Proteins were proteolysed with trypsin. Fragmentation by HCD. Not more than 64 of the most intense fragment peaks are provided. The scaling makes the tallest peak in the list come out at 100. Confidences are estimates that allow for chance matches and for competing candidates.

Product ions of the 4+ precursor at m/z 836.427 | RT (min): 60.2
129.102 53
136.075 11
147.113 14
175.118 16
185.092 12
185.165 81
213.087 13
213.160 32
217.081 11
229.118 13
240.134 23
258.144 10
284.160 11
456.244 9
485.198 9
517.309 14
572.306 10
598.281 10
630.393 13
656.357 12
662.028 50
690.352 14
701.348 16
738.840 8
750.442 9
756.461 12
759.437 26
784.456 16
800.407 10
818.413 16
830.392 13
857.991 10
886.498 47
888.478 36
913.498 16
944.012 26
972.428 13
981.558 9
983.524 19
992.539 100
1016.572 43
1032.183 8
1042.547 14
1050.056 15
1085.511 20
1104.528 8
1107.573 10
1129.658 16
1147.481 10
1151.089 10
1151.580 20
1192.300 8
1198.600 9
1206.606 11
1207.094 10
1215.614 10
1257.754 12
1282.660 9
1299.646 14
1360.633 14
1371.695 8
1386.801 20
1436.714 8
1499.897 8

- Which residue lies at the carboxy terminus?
  Residue: arginine (R).

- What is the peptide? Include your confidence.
  LVEKSNLEESDDPDGSQIEKIKEEITQLR 99%

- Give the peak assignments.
    175.118 y1 +R
  517.309 y4 +TQL
  630.393 y5 +I
  759.437 y6 +E
  888.478 y7 +E
  1016.572 y8 +K
  1129.658 y9 +I
  1257.754 y10 +K
  1386.801 y11 +E
  750.442 y12²⁺ +I
  857.991 y14²⁺ +SQ
  886.498 y15²⁺ +G
  944.012 y16²⁺ +D
  992.539 y17²⁺ +P
  662.028 y17³⁺
  1050.056 y18²⁺ +D
  1107.573 y19²⁺ +D
  1151.089 y20²⁺ +S
  1215.614 y21²⁺ +E
  213.160 b2 +LV
  784.456 b7
  913.498 b8 +E
  1042.547 b9 +E
  983.524 y17-H2O²⁺
  1206.606 y21-H2O²⁺
  1207.094 y21-NH3²⁺
  185.165 a2
  756.461 a7
  185.092 internal-DP-CO
  213.087 internal-DP
  217.081 internal-ES
  229.118 internal-VE
  240.134 internal-EK-H2O
  258.144 internal-EK
  485.198 internal-PDGSQ
  598.281 internal-PDGSQI
  1151.580 y20²⁺ iso1